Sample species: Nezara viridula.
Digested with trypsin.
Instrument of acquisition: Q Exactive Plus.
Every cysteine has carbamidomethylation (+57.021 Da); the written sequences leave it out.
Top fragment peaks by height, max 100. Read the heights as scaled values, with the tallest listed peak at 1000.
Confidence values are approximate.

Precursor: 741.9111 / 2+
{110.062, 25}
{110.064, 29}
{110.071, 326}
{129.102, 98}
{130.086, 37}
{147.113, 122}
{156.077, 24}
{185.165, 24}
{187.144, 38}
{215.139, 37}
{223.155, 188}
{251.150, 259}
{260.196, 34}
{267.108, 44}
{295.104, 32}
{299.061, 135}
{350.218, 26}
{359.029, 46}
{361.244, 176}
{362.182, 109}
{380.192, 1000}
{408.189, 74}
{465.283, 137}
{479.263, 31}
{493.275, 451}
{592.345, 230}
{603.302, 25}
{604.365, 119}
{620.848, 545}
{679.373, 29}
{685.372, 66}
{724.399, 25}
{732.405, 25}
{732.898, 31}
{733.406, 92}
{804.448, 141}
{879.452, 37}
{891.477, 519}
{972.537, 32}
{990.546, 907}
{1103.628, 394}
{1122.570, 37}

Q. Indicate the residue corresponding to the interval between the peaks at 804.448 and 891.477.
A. Between the peaks lies a gap of 87.029, matching serine (S), for which the residue mass is 87.032.

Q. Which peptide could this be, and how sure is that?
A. LEHIVSAESGVTLK [almost certain]

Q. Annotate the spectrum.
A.
110.07  imm(H)
129.10  y1-H2O
130.09  y1-NH3
147.11  y1
215.14  a2
223.16  internal HI-CO
251.15  internal HI
260.20  y2
267.11  internal EH
350.22  internal HIV
361.24  y3
362.18  b3-H2O
380.19  b3
465.28  a4
479.26  internal EHIV
493.28  b4
592.35  b5
604.37  y6
620.85  y12++
679.37  b6
685.37  y13++
732.41  b7-H2O
732.90  p-H2O++
733.41  y7
804.45  y8
879.45  b8
891.48  y9
972.54  y10-H2O
990.55  y10
1103.63  y11
1122.57  b11

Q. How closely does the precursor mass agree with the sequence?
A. m/z (calc) = 741.9118; error = -0.9 ppm.